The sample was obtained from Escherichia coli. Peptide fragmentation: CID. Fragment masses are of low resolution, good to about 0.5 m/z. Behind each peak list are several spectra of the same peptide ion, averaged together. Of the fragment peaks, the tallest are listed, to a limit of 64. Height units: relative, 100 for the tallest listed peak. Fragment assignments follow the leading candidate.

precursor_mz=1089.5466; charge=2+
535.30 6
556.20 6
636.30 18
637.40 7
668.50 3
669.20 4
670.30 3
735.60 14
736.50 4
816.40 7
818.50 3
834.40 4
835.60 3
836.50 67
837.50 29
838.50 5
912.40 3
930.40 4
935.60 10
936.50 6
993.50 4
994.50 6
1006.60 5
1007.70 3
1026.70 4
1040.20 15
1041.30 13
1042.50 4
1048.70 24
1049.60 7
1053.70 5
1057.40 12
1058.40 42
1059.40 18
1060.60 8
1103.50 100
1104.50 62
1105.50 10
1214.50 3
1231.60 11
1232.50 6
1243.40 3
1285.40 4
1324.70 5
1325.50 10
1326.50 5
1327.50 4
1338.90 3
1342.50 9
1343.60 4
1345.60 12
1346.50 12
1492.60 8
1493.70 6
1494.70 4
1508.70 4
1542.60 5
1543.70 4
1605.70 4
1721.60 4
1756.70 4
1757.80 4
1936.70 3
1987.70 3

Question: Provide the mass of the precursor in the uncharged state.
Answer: Result 2177.079 Da; calc: (m/z − 1.00728) × 2.

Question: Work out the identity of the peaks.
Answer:
y4 535.30
b5-NH3 556.20
y5 636.30
y5 iso1 637.40
b6-NH3 669.20
y6 735.60
y6 iso1 736.50
b7-NH3 816.40
y7-H2O 818.50
y7 836.50
y7 iso1 837.50
b8-NH3 930.40
y8 935.60
y8 iso1 936.50
y9 1006.60
y9 iso1 1007.70
b9-H2O 1057.40
b9-NH3 1058.40
b9-NH3 iso1 1059.40
y10 1103.50
y10 iso1 1104.50
y11-NH3 1214.50
y11 1231.60
y11 iso1 1232.50
b11 1243.40
b12-H2O 1324.70
b12-NH3 1325.50
b12-NH3 iso1 1326.50
b12 1342.50
b12 iso1 1343.60
y12 1345.60
y12 iso1 1346.50
y13 1492.60
y13 iso1 1493.70
b14 1542.60
b14 iso1 1543.70
y14 1605.70

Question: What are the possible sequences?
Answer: QITDDLM[Oxidation]NQPAVTVTNFVR
Match confidence: confident, 99%

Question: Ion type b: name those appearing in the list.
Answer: b11, b12 and b14.

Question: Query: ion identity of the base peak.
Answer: m/z 1103.50 is identified as y10, representing the last 10 residues (PAVTVTNFVR), charge 1+.

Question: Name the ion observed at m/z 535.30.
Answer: At m/z 535.30 the ion is y4, which denotes the last 4 residues (NFVR), charge 1+.

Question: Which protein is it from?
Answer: Soluble lytic murein transglycosylase (slt, P0AGC3), residues 72 to 90.